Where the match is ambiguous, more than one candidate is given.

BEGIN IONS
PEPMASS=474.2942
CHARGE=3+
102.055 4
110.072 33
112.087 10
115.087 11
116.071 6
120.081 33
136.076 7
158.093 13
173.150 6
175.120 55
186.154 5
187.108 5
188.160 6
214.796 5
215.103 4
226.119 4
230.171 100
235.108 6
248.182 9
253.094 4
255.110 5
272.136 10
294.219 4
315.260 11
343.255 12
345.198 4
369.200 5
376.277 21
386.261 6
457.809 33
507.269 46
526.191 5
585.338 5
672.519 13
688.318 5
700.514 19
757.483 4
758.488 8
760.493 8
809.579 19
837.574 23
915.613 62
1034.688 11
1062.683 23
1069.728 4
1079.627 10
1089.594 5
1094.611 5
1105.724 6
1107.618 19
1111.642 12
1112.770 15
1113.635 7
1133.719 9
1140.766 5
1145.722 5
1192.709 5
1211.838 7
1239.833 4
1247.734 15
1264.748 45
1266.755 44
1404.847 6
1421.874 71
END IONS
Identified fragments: y1 175.120, y4 507.269, b1 343.255, b2 700.514, b4^2 457.809, y1-17 158.093, y2-17 272.136, a1 315.260, a2 672.519, immonium R-17 112.087, immonium F 120.081, cleaved tag 230.171
Sequence: (tmt)-IK(tmt)VDFANR, 90%
Modifications: a TMT 6/10/11-plex tag on the N-terminus and a TMT 6/10/11-plex tag on K2; Chemical formula: C59[13C]8H111N15[15N]2O16; Error: +0.3 ppm; Bond coverage: 4 of 7; Source protein: Msx2-interacting protein (SPEN, Q96T58); Location: 582-589; Order not fixed by the main ion series: V3-D4, F5-N7

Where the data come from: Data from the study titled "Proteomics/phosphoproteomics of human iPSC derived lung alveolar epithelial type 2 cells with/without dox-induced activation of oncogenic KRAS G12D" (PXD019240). Biological source: Homo sapiens. The sample: strain: iPSC line with NKX2-1 GFP and SFTPC tdTomato reporters; material: iPSC-derived alveolar epithelial type 2 cells; genotype: doxycycline-inducible KRAS G12D in AAVS1; extract: whole proteome; tmt mix: doxycycline vs vehicle. Protein digestion was performed with trypsin. Source instrument: Q Exactive HF-X. Fragment peaks have been charge-reduced to 1+ wherever their charge could be determined.